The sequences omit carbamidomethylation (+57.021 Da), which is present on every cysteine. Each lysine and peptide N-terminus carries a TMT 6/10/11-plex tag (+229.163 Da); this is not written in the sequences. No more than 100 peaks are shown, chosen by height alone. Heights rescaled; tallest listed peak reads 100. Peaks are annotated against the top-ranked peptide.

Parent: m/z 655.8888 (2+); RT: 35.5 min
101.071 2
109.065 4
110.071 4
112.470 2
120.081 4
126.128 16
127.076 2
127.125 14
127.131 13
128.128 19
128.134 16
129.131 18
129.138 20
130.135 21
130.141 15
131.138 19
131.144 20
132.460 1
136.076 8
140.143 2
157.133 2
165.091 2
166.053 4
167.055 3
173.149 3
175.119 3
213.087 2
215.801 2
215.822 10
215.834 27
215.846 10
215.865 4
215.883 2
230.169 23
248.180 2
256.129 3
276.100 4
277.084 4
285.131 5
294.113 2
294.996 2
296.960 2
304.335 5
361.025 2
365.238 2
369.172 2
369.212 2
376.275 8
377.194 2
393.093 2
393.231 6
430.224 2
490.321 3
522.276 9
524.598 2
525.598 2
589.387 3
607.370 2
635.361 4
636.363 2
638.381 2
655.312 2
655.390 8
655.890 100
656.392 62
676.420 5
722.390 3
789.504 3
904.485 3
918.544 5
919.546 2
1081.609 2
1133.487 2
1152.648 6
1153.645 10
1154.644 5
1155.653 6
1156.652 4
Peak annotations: 126.128: reporter ion | 127.125: reporter ion | 127.131: reporter ion | 128.128: reporter ion | 128.134: reporter ion | 129.131: reporter ion | 129.138: reporter ion | 130.135: reporter ion | 130.141: reporter ion | 131.138: reporter ion | 131.144: reporter ion | 136.076: Imm-Y | 230.169: cleaved tag | 365.238: a_1 | 376.275: y_1 | 393.231: b_1 | 490.321: y_2 | 522.276: b_2 | 589.387: y_3 | 607.370: a_3 | 635.361: b_3 | 636.363: b_3 iso1 | 655.890: p^2+ | 656.392: p^2+ iso1 | 676.420: y_4 | 722.390: b_4 | 789.504: y_5 | 918.544: y_6 | 919.546: y_6 iso1
Peptide candidates: {"YQ(+0.98)ISVNK": 0.99}
Molecular formula: C54[13C]8H101N11[15N]2O17
Theoretical neutral mass: 1309.7647 Da
Cleavages seen: 6 of 6
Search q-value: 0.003
Protein: Fibrinogen beta chain (FGB, P02675)
Position in protein: 368-374
Neutral mass: 1309.763 Da
Order not shown by the fragments: none

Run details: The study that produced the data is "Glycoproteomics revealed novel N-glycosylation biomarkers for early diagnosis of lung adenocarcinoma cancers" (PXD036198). Source organism: Homo sapiens. Proteolytic enzyme: trypsin. Peptides were fragmented with HCD and the spectra were recorded on Q Exactive HF.